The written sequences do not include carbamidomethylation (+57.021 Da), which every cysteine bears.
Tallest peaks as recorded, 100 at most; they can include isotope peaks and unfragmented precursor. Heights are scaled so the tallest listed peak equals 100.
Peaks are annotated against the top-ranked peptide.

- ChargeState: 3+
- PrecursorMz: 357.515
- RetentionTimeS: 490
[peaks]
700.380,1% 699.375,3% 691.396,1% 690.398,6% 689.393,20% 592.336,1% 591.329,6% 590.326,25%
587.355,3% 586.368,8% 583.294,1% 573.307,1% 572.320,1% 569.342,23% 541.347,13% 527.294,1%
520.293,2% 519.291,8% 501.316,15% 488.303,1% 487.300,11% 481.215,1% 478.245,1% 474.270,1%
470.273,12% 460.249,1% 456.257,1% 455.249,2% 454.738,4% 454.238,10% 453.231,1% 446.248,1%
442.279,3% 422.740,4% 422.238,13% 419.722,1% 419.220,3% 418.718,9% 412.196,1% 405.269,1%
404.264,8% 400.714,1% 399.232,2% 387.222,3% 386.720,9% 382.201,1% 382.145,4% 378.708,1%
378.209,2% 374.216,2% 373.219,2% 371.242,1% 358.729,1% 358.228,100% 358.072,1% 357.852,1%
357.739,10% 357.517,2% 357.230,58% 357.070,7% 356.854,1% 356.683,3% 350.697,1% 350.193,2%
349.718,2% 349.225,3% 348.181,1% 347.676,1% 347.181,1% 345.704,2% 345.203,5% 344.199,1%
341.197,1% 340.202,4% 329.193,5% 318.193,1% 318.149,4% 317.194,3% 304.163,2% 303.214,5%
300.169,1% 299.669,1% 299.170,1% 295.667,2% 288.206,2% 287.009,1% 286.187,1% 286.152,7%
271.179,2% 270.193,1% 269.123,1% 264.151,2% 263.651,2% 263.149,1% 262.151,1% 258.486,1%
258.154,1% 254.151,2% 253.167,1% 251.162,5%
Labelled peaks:
ion	m/z
y2 +KR	303.21
y3 +T	404.26
y4 +D	519.29
y5 +A	590.33
y5²⁺	295.67
y6 +V	689.39
y6²⁺	345.20
y7²⁺ +M[+15.9949]	418.72
y8²⁺ +A	454.24
b3 +YAM[+15.9949]	382.15
b4 +V	481.22
y2-NH3	286.19
y5-H2O	572.32
y5-NH3	573.31
y7-CH4SO²⁺	386.72
y8-CH4SO²⁺	422.24
p³⁺	357.52
int(AM[+15.9949]V)	318.15
y6²⁺ M+1	345.70
p³⁺ M+1	357.85
y7-CH4SO²⁺ M+1	387.22
y3 M+1	405.27
y7²⁺ M+1	419.22
y7²⁺ M+2	419.72
y8-CH4SO²⁺ M+1	422.74
y8²⁺ M+1	454.74
y4 M+1	520.29
y5 M+1	591.33
y5 M+2	592.34
y6 M+1	690.40
y6 M+2	691.40
Putative peptide: YAM[+15.9949]VADTKR (prob. 99%)
Chemical formula: C45H75N13O15S
Calculated monoisotopic mass: 1069.5226 Da
Share of listed intensity explained: 31%
Bonds covered: 7 of 8
Neutral mass: 1069.523 Da

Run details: The peptides come from proteins digested with trypsin. MS instrument: Orbitrap Exploris 480 | fragmentation: HCD.